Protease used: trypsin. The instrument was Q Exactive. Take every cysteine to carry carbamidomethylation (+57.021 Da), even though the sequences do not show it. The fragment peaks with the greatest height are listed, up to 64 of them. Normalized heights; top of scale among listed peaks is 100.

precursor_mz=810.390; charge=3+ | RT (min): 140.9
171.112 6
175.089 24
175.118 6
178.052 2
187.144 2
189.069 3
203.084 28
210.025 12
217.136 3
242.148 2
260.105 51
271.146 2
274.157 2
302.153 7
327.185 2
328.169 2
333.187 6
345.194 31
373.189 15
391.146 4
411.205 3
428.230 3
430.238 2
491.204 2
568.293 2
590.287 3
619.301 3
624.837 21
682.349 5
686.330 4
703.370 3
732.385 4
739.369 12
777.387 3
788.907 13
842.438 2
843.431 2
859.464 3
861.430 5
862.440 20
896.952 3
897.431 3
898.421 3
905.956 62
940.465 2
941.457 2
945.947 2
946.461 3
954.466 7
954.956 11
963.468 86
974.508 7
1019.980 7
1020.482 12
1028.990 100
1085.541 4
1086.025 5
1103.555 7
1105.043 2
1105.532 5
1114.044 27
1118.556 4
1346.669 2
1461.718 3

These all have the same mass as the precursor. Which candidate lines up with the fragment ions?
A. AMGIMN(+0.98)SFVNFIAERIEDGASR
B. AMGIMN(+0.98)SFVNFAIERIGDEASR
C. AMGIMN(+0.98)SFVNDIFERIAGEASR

C. Matching the b and y ions to the spectrum gives 16 for A, 14 for B and 19 for C.

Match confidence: 0.99
Marked peaks: 171.112: GI internal; 175.089: a2+; 175.118: y1+; 189.069: MG internal; 203.084: b2+; 242.148: IAG internal; 260.105: b3+; 302.153: MGI internal; 333.187: y3+; 345.194: a4+; 373.189: b4+; 430.238: y8++; 568.293: y10++; 590.287: y6+; 624.837: y11++; 682.349: y12++; 703.370: y7+; 739.369: y13++; 788.907: y14++; 842.438: y8-NH3+; 859.464: y8+; 862.440: y15++; 896.952: y16-H2O++; 905.956: y16++; 954.466: y17-H2O++; 954.956: y17-NH3++; 963.468: y17++; 1019.980: y18-H2O++; 1020.482: y18-NH3++; 1028.990: y18++; 1105.043: y20-H2O++; 1105.532: y20-NH3++; 1114.044: y20++; 1118.556: y10-NH3+; 1346.669: y12-NH3+